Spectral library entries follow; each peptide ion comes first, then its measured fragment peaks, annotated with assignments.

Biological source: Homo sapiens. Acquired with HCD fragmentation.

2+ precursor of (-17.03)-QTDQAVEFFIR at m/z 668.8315
110.072 ... 4.7
116.072 ... 3.3
120.081 ... 21.9 immonium F
129.103 ... 7.8
133.061 ... 17.9
136.076 ... 14.6
140.071 ... 4.7
147.113 ... 4.2
156.114 ... 3.8
158.093 ... 5.8 y1-NH3+
159.092 ... 5.3
175.120 ... 51.8 y1+
185.093 ... 5.9 a2+
195.077 ... 37.4 b2-H2O+
199.181 ... 14.5
201.124 ... 4.4 int VE-CO
209.057 ... 3.7
213.088 ... 9.8 b2+
226.083 ... 13.5
227.175 ... 3.7
229.118 ... 6.1 int VE
233.165 ... 6.0
244.094 ... 47.1 int DQ
249.124 ... 3.7 int EF-CO
262.151 ... 9.8
265.119 ... 3.6
267.149 ... 3.5 int FF-CO
270.109 ... 6.4
271.176 ... 9.5 y2-NH3+
277.119 ... 6.6 int EF
282.109 ... 5.2
288.204 ... 21.3 y2+
295.143 ... 4.7 int FF
298.104 ... 4.9
310.104 ... 16.7 b3-H2O+
315.130 ... 3.4 int DQA
327.130 ... 7.1 int TDQ-H2O
328.114 ... 31.6 b3+
345.141 ... 48.8 int TDQ
359.028 ... 5.3
376.188 ... 7.2 int VEF
418.246 ... 6.9 y3-NH3+
428.178 ... 12.2 a4+
435.273 ... 30.0 y3+
438.162 ... 15.7 b4-H2O+
439.151 ... 6.4 b4-NH3+
446.161 ... 4.2
456.174 ... 72.5 b4+
464.180 ... 8.3
482.190 ... 12.2
492.175 ... 3.8
496.270 ... 4.0 y8-H2O++
509.203 ... 10.5 b5-H2O+
510.185 ... 10.1 b5-NH3+
527.211 ... 75.2 b5+
537.318 ... 10.6
565.318 ... 3.6 y4-NH3+
582.341 ... 66.5 y4+
626.281 ... 4.6 b6+
693.377 ... 16.4 y5-H2O+
711.385 ... 100.0 y5+
810.453 ... 52.1 y6+
881.490 ... 30.1 y7+
992.526 ... 4.4 y8-NH3+
Confidence in the match: secure, 99%